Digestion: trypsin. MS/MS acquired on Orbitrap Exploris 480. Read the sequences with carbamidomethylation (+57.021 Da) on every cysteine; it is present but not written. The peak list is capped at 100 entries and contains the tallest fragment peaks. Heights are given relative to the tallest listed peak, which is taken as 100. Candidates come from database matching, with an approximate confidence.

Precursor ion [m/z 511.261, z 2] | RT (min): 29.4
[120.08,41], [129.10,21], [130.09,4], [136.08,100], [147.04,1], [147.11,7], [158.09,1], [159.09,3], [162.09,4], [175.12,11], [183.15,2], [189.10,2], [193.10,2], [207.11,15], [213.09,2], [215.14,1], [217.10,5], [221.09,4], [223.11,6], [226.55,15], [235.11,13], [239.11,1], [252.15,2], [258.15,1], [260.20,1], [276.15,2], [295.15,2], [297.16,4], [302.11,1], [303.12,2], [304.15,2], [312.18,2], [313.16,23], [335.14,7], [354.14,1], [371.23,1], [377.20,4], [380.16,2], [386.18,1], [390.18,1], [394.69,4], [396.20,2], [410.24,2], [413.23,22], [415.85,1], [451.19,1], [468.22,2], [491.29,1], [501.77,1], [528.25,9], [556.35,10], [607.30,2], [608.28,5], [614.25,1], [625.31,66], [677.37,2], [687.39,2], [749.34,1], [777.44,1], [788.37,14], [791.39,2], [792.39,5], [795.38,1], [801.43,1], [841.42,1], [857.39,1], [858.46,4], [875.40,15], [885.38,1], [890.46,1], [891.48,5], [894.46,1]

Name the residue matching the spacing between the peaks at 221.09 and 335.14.
The two peaks differ by 114.05; this matches asparagine (N), residue mass 114.04.

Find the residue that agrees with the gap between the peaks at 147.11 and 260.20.
With a residue mass of 113.08, leucine or isoleucine (L/I) matches the gap of 113.09.

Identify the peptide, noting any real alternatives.
YGNMPAQLK (99%)

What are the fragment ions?
129.10  y(1)-H2O
130.09  y(1)-NH3
136.08  immonium Y
147.11  y(1)
193.10  a(2)
221.09  b(2)
260.20  y(2)
297.16  int(PAQ)
335.14  b(3)
371.23  y(3)-NH3
410.24  int(PAQL)
556.35  y(5)
687.39  y(6)
801.43  y(7)
841.42  y(8)-NH3
857.39  b(8)-H2O
858.46  y(8)
875.40  b(8)

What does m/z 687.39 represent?
The signal at m/z 687.39 corresponds to y(6), namely the last 6 residues (MPAQLK), charge 1+.

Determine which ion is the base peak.
It is immonium Y at m/z 136.08: the immonium ion of tyrosine.

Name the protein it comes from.
Benzoquinone reductase (DAEQUDRAFT_765911, A0A165Q201, Daedalea quercina), residues 82 to 90; number of other genes with the same peptide: 1.

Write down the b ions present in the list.
b2, b3 and b8.